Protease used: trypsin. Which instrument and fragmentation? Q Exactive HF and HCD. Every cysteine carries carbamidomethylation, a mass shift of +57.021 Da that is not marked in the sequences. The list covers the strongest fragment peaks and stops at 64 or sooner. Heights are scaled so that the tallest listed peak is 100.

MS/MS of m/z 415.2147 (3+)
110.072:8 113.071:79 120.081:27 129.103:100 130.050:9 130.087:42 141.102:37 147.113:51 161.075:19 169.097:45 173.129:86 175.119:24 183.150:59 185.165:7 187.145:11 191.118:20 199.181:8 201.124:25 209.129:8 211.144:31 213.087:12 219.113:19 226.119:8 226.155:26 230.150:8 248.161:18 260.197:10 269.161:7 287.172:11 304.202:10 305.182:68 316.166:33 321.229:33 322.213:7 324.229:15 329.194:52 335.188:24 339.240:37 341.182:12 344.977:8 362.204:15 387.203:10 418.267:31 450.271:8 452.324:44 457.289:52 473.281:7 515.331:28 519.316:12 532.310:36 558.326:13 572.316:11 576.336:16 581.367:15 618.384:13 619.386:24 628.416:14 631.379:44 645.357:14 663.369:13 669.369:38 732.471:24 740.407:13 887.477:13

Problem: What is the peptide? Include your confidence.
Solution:
1. GMPAFAPDKPGR, probability 0.99

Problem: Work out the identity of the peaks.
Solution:
* 120.081 = F immonium
* 161.075 = a2
* 175.119 = y1
* 329.194 = y3
* 335.188 = y6^2
* 457.289 = y4
* 572.316 = y5
* 669.369 = y6
* 740.407 = y7
* 887.477 = y8